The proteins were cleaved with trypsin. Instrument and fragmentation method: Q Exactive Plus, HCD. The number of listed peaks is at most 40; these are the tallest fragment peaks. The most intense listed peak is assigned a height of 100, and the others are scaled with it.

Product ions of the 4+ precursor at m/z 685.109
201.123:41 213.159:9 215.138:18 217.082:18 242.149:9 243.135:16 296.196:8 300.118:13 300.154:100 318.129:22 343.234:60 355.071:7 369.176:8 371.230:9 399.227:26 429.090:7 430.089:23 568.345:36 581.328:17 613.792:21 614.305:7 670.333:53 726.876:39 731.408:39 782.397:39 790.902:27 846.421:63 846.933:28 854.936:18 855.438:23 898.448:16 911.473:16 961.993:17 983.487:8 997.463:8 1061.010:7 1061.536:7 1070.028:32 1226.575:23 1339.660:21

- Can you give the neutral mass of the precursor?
  From (m/z − 1.00728) × 4 we get 2736.407 Da.

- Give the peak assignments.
  343.23: y3 | 568.35: y5 | 731.41: y6 | 846.42: y7 | 983.49: y8 | 1226.58: y10 | 613.79: y10 2+ | 1339.66: y11 | 670.33: y11 2+ | 726.88: y12 2+ | 790.90: y13 2+ | 854.94: y14 2+ | 911.47: y15 2+ | 961.99: y16 2+ | 1070.03: y18 2+ | 300.15: b3 | 399.23: b4 | 782.40: y13-NH3 2+ | 1061.54: y18-NH3 2+ | 581.33: b6-H2O | 898.45: b9-H2O | 371.23: a4 | 201.12: internal-VT | 213.16: internal-LV | 215.14: internal-TL | 217.08: internal-SE | 242.15: internal-LQ | 243.14: internal-EL | 300.12: internal-SET-H2O | 318.13: internal-SET | 855.44: y14 2+ M+1

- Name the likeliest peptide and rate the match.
  GELVTVSETLQQILENHDYPQPVK (99%)

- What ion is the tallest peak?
  The peak at m/z 300.154 comes from b3, that is, the first 3 residues (GEL), charge 1+.

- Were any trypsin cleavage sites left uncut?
  Zero.

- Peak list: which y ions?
  y3, y5, y6, y7, y8, y10, y11, y12, y13, y14, y15, y16 and y18.

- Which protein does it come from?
  33 kDa chaperonin (hslO, P0A6Y7), residues 19 to 42.